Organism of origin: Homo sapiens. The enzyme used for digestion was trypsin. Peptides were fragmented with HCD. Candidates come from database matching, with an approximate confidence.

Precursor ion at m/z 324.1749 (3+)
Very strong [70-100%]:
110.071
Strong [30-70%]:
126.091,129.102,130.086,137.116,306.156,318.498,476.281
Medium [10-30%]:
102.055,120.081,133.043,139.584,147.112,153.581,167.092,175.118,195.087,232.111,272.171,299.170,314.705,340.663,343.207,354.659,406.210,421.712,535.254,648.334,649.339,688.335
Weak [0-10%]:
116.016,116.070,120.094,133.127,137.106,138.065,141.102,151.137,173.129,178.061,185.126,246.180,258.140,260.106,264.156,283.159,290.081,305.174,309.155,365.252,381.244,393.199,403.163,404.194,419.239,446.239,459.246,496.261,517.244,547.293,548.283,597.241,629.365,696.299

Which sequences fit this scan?
KGHLEC[+57.0215]VK (confidence 0.99)

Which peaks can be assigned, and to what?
{"102.06": "imm(E)", "110.07": "imm(H)", "129.10": "y_1-H2O", "130.09": "y_1-NH3", "133.04": "imm(C(cam))", "147.11": "y_1", "153.58": "b_3-NH3++", "167.09": "GH-CO internal", "195.09": "GH internal", "232.11": "C[+57.0215]V-CO internal", "246.18": "y_2", "260.11": "C[+57.0215]V internal", "283.16": "b_5++", "290.08": "EC[+57.0215] internal", "305.17": "b_3-H2O", "306.16": "b_3-NH3", "318.50": "precursor-NH3+++", "354.66": "b_6-NH3++", "393.20": "y_6++", "403.16": "LEC[+57.0215] internal", "404.19": "b_7-NH3++", "406.21": "y_3", "419.24": "b_4-NH3", "421.71": "y_7++", "517.24": "y_4-H2O", "535.25": "y_4", "547.29": "b_5-H2O", "548.28": "b_5-NH3", "648.33": "y_5"}

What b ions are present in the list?
b5.

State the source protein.
Kinase D-interacting substrate of 220 kDa (KIDINS220, Q9ULH0), residues 180 to 187.

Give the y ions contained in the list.
y1, y2, y3, y4, y5, y6 and y7.

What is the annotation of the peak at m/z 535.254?
Peak m/z 535.254 -> y_4: the last 4 residues (ECVK), charge 1+.